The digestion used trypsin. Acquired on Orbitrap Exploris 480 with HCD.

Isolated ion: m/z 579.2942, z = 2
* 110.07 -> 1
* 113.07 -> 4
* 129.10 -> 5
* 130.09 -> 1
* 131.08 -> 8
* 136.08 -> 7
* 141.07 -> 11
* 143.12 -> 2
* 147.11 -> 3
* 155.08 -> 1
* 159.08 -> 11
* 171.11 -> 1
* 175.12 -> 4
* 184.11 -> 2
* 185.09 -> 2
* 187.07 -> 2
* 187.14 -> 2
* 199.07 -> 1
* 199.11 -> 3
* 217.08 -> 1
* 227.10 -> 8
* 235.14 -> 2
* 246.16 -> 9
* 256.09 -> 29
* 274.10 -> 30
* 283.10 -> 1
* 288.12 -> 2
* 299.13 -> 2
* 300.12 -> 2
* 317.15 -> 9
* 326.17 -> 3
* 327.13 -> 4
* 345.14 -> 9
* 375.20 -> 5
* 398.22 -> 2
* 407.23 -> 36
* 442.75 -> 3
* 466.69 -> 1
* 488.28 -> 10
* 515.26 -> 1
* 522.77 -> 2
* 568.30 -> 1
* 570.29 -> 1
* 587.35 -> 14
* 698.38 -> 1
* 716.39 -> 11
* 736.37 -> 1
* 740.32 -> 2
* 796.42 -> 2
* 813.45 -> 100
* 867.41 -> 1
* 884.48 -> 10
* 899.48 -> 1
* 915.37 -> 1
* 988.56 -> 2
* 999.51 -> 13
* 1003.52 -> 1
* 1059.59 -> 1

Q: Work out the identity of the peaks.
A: 175.12 (y1 +R); 246.16 (y2 +A); 375.20 (y3 +E); 488.28 (y4 +I); 587.35 (y5 +V); 716.39 (y6 +E); 813.45 (y7 +P); 407.23 (y7^2); 884.48 (y8 +A); 442.75 (y8^2); 999.51 (y9 +D); 159.08 (b2 +GT); 274.10 (b3 +D); 345.14 (b4 +A); 698.38 (y6-H2O); 796.42 (y7-NH3); 398.22 (y7-H2O^2); 141.07 (b2-H2O); 256.09 (b3-H2O); 327.13 (b4-H2O); 131.08 (a2); 317.15 (a4); 187.07 (DA internal); 199.07 (TD-H2O internal); 199.11 (PE-CO internal); 217.08 (TD internal); 227.10 (PE internal); 288.12 (TDA internal); 326.17 (PEV internal); 568.30 (PEVIE internal)

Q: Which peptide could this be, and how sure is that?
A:
#1 GTDAPEVIEAR	99%